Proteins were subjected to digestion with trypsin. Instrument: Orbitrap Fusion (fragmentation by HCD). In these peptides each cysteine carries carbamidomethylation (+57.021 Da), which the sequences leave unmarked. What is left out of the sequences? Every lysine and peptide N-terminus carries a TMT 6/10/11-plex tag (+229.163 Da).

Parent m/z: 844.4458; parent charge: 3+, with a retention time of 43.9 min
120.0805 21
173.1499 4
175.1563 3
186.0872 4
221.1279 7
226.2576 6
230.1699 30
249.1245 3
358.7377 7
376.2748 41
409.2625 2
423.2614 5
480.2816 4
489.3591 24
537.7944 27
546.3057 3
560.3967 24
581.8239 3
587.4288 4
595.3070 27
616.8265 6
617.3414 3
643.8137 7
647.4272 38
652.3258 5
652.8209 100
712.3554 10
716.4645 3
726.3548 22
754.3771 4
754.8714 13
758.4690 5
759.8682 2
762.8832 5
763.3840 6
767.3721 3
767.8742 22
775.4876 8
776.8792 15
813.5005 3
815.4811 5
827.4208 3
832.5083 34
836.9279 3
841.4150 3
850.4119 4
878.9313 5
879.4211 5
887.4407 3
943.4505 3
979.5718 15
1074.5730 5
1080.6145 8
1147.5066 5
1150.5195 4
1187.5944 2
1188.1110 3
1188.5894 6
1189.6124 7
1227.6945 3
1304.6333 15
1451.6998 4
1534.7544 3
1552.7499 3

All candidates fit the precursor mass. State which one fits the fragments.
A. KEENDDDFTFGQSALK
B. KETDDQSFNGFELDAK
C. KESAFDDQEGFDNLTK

The peptide is KEENDDDFTFGQSALK (A).

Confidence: 99%
Fragment annotation: 120.0805 (imm F); 186.0872 (internal GQ); 221.1279 (internal FT-CO); 230.1699 (cleaved tag); 249.1245 (internal FT); 358.7377 (b2++); 376.2748 (y1); 423.2614 (b3++); 480.2816 (b4++); 489.3591 (y2); 537.7944 (b5++); 560.3967 (y3); 587.4288 (b1); 595.3070 (b6++); 643.8137 (b7-H2O++); 647.4272 (y4); 652.8209 (b7++); 716.4645 (b2); 726.3548 (b8++); 767.8742 (b9-H2O++); 775.4876 (y5); 776.8792 (b9++); 815.4811 (y6-NH3); 832.5083 (y6); 841.4150 (b10-H2O++); 850.4119 (b10++); 878.9313 (b11++); 979.5718 (y7); 1074.5730 (b5); 1080.6145 (y8); 1189.6124 (b6); 1227.6945 (y9); 1304.6333 (b7); 1451.6998 (b8); 1534.7544 (b9-H2O); 1552.7499 (b9)